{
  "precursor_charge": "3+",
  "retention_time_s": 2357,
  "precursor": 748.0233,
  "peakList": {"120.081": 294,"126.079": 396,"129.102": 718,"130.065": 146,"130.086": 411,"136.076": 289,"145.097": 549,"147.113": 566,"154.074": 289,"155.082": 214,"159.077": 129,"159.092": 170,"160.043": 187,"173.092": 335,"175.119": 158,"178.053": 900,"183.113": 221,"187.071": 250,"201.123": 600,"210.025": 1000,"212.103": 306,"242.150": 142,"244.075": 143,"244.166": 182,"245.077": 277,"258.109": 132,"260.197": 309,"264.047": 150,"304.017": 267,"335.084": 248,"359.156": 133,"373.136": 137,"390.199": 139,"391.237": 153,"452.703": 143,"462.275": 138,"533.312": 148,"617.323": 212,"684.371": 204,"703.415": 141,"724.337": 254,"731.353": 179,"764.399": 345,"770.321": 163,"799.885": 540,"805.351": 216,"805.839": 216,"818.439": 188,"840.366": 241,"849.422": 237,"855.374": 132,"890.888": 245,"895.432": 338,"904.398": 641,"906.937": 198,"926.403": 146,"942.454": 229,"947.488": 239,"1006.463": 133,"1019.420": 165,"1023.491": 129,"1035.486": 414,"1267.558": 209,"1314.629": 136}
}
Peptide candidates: {"ATGEADVHFETHEDAVAAMLK": "very high, 99%"}
Modifications: none | Chemical formula: C96H148N26O34S | Calculated monoisotopic mass: 2241.0372 Da | Share of listed intensity explained: 48% | Backbone bonds with an ion: 17 of 20 | Taxon: Homo sapiens | Observed mass: 2241.048 Da | Residues the ladder does not order: G3-E4, E10-H12
Assignments:
120.081,imm(F)
129.102,y1-H2O
130.086,y1-NH3
145.097,a2
147.113,y1
155.082,b2-H2O
173.092,b2
212.103,b3-H2O
242.150,int(AVA)
258.109,int(GEA)
260.197,y2
359.156,b4
373.136,int(GEAD)
391.237,y3
462.275,y4
533.312,y5
703.415,y7
724.337,y20+++
731.353,y13++
770.321,b14++
799.885,y14++
805.839,b15++
818.439,y8
849.422,y15++
855.374,b16++
890.888,b17++
906.937,y16++
926.403,b18++
942.454,y17++
947.488,y9
1035.486,y19++
1314.629,y12
Another precursor seems to contribute: EVDEQMFNIQDK/2 at m/z 748.34, with y3 390.199, y5 617.323, y6 764.399, y7 895.432, y8 1023.491, y10 1267.558

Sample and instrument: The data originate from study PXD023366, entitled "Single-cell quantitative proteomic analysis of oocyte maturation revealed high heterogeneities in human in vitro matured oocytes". The sample is from Homo sapiens. The protease here was trypsin. Instrument: Q Exactive HF, HCD.